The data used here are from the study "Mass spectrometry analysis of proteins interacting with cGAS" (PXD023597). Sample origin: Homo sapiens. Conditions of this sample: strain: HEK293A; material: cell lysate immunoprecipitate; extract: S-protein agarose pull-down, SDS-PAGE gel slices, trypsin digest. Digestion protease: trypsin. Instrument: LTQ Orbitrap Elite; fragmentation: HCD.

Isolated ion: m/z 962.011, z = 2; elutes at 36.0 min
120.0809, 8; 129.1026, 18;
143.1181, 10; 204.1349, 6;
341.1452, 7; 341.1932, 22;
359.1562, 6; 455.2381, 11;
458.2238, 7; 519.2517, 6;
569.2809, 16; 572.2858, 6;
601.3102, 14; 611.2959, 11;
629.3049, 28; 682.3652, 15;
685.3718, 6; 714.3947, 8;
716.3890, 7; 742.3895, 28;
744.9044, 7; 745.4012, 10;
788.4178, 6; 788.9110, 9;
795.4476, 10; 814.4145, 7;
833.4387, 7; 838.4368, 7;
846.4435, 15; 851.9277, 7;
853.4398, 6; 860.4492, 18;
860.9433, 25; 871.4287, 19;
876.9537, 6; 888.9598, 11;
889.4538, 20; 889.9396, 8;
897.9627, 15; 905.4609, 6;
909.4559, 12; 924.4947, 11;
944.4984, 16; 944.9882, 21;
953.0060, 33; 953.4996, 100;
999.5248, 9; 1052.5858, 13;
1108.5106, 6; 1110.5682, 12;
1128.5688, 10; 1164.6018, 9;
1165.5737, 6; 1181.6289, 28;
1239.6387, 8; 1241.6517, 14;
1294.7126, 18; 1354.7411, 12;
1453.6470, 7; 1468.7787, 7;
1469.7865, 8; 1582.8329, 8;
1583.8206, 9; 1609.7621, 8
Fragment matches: {"120.0809": "imm. F", "129.1026": "y1-H2O", "143.1181": "a1", "204.1349": "y2", "341.1932": "y3", "455.2381": "y4", "569.2809": "y5", "601.3102": "a5", "611.2959": "b5-H2O", "629.3049": "b5", "682.3652": "y6", "714.3947": "a6", "716.3890": "y12++", "742.3895": "b6", "795.4476": "y7", "833.4387": "y14++", "851.9277": "b14-NH3++", "860.4492": "b14++", "860.9433": "b14++ isotope", "871.4287": "b7", "876.9537": "y15++", "888.9598": "b15++", "889.4538": "b15++ isotope", "924.4947": "y8", "953.0060": "precursor-H2O++", "953.4996": "precursor-NH3++", "999.5248": "b8", "1052.5858": "y9", "1110.5682": "b9-H2O", "1128.5688": "b9", "1164.6018": "y10-NH3", "1181.6289": "y10", "1241.6517": "b10", "1294.7126": "y11", "1354.7411": "b11", "1468.7787": "b12", "1469.7865": "b12 isotope", "1582.8329": "b13"}
Top hit: [+57.0215]-LSFSHIEKEILNNHGK 0.65; else LSFSH[+57.0215]IEKEILNNHGK 0.05
The fragments leave the site open.
Precursor neutral mass: 1922.007 Da